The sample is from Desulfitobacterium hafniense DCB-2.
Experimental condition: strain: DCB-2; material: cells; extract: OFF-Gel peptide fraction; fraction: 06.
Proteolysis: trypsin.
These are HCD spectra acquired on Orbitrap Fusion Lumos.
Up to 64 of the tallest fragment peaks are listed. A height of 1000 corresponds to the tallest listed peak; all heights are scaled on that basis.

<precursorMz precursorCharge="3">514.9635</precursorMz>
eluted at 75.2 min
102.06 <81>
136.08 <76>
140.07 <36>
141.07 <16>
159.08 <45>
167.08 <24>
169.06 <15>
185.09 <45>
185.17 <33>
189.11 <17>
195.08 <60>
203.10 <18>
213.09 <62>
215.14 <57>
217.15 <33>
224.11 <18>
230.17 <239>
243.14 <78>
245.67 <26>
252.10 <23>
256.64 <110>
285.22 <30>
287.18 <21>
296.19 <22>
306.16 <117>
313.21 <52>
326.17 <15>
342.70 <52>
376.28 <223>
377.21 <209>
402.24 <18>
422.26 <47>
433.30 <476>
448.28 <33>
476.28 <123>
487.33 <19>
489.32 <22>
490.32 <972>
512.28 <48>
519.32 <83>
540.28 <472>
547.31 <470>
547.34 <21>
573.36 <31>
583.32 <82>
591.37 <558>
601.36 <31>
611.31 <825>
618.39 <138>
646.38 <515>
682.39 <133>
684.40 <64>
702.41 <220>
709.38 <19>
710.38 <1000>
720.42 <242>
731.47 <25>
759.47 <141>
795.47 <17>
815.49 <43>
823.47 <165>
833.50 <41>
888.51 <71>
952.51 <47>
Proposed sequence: (+229.16)-M(+15.99)YAVIETGGK(+229.16)
Reliability: 99%
PTMs: a TMT 6/10/11-plex tag on the N-terminus, oxidation on M1 and a TMT 6/10/11-plex tag on K10 | Molecular formula: C63[13C]8H117N13[15N]2O20S | Monoisotopic mass: 1541.8529 Da | Precursor error: +10.2 ppm | Share of listed intensity explained: 86% | Bond coverage: 9 of 9 | Residues whose order the peaks leave open: none
Fragment annotation:
E immonium 102.06
Y immonium 136.08
int(TG-H2O) 141.07
int(TG) 159.08
int(IE-CO) 215.14
y2 2+ 217.15
tag ion 230.17
int(IE) 243.14
y3 2+ 245.67
y4-H2O 2+ 287.18
y4 2+ 296.19
y1 376.28
b1 377.21
y2 433.30
b2-CH4SO 476.28
y3 490.32
a2 512.28
b2 540.28
b3-CH4SO 547.31
y4-H2O 573.36
a3 583.32
y4 591.37
b3 611.31
b4-CH4SO 646.38
a4 682.39
y5-H2O 702.41
b4 710.38
y5 720.42
b5-CH4SO 759.47
a5 795.47
y6-H2O 815.49
b5 823.47
y6 833.50
b6-CH4SO 888.51
b6 952.51